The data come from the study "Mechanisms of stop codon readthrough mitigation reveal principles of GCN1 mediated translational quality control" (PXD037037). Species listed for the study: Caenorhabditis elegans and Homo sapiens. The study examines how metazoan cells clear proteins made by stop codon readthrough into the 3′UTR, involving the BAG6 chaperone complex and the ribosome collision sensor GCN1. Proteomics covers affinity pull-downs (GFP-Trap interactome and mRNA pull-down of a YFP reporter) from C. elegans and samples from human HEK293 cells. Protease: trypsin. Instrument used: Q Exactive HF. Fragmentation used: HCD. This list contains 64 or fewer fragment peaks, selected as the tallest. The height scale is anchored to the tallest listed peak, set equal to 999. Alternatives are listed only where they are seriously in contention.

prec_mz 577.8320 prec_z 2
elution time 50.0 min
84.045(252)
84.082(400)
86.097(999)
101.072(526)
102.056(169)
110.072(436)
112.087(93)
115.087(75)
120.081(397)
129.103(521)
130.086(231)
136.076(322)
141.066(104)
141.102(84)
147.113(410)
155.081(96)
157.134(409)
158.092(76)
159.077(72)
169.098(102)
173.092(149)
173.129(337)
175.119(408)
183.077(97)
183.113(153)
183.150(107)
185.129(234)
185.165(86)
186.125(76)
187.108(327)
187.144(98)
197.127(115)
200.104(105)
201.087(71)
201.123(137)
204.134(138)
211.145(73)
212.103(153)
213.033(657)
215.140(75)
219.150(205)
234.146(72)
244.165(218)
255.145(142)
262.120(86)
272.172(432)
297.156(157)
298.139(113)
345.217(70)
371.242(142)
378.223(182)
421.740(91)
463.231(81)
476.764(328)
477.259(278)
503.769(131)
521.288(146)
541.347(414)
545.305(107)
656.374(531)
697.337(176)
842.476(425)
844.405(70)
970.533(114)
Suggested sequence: LAQK(+58.01)DGLVPR (0.75)
Neutral mass: 1153.649 Da
What each peak is:
mz,ion
84.045,Imm-Q-NH3
86.097,Imm-L/I
101.072,Imm-Q
112.087,Imm-R-NH3
157.134,a(2)
158.092,y(1)-NH3
175.119,y(1)
185.129,b(2)
255.145,y(2)-NH3
272.172,y(2)
371.242,y(3)
421.740,y(7)^2
476.764,y(8)-H2O^2
477.259,y(8)-NH3^2
521.288,y(9)^2
541.347,y(5)
656.374,y(6)
842.476,y(7)
970.533,y(8)